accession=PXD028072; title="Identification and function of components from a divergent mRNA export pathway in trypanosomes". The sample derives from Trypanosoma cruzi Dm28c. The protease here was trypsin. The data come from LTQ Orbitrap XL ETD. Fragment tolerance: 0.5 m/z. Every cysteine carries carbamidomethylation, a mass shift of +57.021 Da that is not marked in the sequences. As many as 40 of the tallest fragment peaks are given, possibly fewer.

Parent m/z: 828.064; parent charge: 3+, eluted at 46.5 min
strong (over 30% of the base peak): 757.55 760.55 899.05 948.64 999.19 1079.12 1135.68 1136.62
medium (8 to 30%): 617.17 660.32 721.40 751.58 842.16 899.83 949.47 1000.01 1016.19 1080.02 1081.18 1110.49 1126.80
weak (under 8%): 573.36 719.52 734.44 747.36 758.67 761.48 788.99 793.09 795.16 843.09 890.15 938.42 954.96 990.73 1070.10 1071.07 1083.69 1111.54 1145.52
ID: IVLCTVNYGTESPVSDAEDEKR
Match confidence: 99%
Modified residues: only the fixed ones | Calculated monoisotopic mass: 2481.1693 Da | Source protein: C2 domain-containing protein (TCDM_02909, V5BUV0) | Taxon: Trypanosoma cruzi | Neutral mass: 2481.170 Da
Peak assignments: y10++ = 573.36, y11++ or b11-H2O++ = 617.17, b12-H2O++ or y18-H2O+++ = 660.32, y6+ = 747.36, y14-H2O++ or y20-H2O+++ = 751.58, y20+++ = 757.55, y14++ = 760.55, y15++ = 842.16, y16++ = 899.05, y17++ = 948.64, y18++ = 999.19, y19++ = 1079.12, y20-H2O++ = 1126.80, y20++ = 1135.68, y10+ = 1145.52